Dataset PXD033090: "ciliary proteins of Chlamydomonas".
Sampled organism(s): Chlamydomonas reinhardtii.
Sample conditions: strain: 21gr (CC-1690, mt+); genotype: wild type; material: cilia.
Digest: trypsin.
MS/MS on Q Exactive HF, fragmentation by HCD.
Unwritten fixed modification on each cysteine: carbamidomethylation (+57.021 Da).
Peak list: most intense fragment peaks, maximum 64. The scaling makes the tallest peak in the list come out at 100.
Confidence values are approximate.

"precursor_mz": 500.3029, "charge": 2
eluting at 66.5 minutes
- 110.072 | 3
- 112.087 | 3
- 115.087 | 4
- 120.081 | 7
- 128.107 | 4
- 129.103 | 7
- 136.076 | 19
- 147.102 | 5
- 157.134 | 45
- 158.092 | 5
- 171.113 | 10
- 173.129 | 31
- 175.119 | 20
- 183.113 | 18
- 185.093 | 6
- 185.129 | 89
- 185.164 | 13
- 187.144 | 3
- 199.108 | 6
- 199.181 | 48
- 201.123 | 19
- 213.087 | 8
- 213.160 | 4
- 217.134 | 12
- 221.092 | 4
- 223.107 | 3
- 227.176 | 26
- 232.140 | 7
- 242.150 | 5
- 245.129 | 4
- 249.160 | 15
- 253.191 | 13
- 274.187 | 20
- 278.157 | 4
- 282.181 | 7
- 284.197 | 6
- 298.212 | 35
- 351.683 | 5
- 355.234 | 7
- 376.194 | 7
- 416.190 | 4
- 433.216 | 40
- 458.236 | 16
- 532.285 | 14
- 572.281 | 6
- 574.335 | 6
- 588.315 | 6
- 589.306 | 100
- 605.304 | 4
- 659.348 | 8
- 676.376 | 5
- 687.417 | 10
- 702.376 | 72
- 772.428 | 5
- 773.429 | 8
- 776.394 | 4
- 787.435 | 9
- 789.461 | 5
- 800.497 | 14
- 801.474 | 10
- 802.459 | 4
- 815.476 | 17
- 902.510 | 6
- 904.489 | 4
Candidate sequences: {"ALLLGVGGSGR": 0.99}
Modified residues: none | Elemental formula: C43H78N14O13 | Calculated monoisotopic mass: 998.5873 Da | Intensity explained: 52% | Backbone bonds with an ion: 8 of 10 | Neutral mass: 998.591 Da
Annotated peaks:
  175.119 y1
  232.140 y2
  376.194 y4
  433.216 y5
  532.285 y6
  589.306 y7
  815.476 y9
  185.129 b2
  298.212 b3
  158.092 y1-NH3
  416.190 y5-NH3
  572.281 y7-NH3
  157.134 a2
  171.113 int(LG)
  199.181 int(LL-CO)
  227.176 int(LL)
  284.197 int(LLG)
  112.087 imm R-NH3